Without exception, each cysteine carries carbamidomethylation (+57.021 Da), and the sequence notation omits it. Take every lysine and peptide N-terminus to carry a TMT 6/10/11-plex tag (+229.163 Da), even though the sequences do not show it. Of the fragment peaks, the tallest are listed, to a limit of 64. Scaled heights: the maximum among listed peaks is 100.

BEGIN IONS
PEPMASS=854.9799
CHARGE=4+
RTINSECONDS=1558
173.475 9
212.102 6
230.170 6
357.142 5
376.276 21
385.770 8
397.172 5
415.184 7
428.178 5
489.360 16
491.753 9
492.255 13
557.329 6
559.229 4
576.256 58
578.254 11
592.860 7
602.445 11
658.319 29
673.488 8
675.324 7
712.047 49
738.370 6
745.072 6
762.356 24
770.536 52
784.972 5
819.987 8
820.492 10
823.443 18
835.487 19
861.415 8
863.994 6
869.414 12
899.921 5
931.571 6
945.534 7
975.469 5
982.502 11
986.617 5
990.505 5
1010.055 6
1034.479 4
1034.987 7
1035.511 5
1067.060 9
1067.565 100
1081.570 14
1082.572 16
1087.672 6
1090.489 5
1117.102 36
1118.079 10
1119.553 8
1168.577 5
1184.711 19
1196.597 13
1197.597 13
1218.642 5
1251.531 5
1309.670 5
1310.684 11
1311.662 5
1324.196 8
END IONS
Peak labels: 376.28 is y_1 +K, 489.36 is y_2 +L, 602.45 is y_3 +L, 673.49 is y_4 +A, 770.54 is y_5 +P, 385.77 is y_5^2, 986.62 is y_7 +SE, 1081.57 is y_18^2, 931.57 is b_4, 1087.67 is b_5 +R, 1184.71 is b_6 +P, 592.86 is b_6^2, 835.49 is b_11^2, 557.33 is b_11^3, 863.99 is b_12^2 +G, 945.53 is b_13^2 +Y, 1010.06 is b_14^2 +E, 1067.57 is b_15^2 +D, 712.05 is b_15^3, 1117.10 is b_16^2 +V, 745.07 is b_16^3, 1324.20 is b_20^2, 415.18 is internal PTSE, 230.17 is intact tag
Ranked matches:
1) KQTDRPAVSIDGYEDVPTSEPALLK (confident, 99%)
Calculated mass: 3415.8807 Da; Precursor mass error: +2.9 ppm; Backbone bonds with an ion: 16 of 24; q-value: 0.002; Source protein: Granulins domain-containing protein (CHLRE_05g247851v5, A8I5R9); Species: Chlamydomonas reinhardtii; Precursor neutral mass: 3415.890 Da

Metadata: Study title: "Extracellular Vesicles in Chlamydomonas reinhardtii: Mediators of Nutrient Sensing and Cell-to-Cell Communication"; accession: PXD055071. The biological source of the sample is Chlamydomonas reinhardtii. Sample conditions: material: extracellular vesicles from culture medium. Proteolytic enzyme: trypsin. Acquired on Orbitrap Fusion with HCD.